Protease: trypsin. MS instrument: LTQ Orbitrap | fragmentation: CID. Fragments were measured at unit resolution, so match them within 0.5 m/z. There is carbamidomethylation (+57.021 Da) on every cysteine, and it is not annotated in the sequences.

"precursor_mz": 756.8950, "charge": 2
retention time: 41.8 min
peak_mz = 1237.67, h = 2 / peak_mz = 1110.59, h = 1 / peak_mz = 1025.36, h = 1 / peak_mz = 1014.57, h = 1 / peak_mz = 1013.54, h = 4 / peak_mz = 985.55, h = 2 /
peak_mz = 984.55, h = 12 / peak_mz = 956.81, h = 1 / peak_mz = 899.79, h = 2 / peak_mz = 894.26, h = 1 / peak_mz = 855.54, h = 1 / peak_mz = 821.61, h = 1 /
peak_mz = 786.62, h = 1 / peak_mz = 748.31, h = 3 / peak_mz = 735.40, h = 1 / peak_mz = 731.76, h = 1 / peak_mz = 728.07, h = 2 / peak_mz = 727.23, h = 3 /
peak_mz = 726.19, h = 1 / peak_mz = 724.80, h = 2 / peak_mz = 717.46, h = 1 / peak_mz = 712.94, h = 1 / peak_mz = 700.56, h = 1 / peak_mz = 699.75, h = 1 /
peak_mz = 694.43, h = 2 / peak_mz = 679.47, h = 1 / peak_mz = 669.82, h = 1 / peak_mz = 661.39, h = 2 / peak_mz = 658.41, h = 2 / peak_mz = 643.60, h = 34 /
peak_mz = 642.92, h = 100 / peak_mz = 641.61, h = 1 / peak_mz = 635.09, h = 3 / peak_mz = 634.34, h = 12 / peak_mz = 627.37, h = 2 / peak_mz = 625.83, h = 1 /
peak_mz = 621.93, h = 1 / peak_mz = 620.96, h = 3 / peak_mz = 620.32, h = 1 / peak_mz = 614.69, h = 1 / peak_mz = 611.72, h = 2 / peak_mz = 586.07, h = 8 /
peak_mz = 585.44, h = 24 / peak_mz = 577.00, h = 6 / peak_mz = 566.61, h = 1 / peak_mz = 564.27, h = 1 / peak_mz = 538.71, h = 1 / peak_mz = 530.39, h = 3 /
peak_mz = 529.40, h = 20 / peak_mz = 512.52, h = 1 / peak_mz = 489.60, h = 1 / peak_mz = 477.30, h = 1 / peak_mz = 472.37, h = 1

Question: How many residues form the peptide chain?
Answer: Peptide length = 13 residues.

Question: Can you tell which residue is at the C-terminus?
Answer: Arginine (R).

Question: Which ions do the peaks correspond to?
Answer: 529.40 y5+; 585.44 y10++; 642.92 y11++; 984.55 b8+; 530.39 y5+ isotope; 985.55 b8+ isotope

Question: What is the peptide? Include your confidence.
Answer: LDDRNLQEGPVTR
ID confidence: 0.99

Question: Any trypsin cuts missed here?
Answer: missed=1; after R4.

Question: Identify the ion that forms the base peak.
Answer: The peak at m/z 642.92 belongs to y11++, i.e. the last 11 residues (DRNLQEGPVTR), charge 2+.

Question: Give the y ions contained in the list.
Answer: y5, y10 and y11.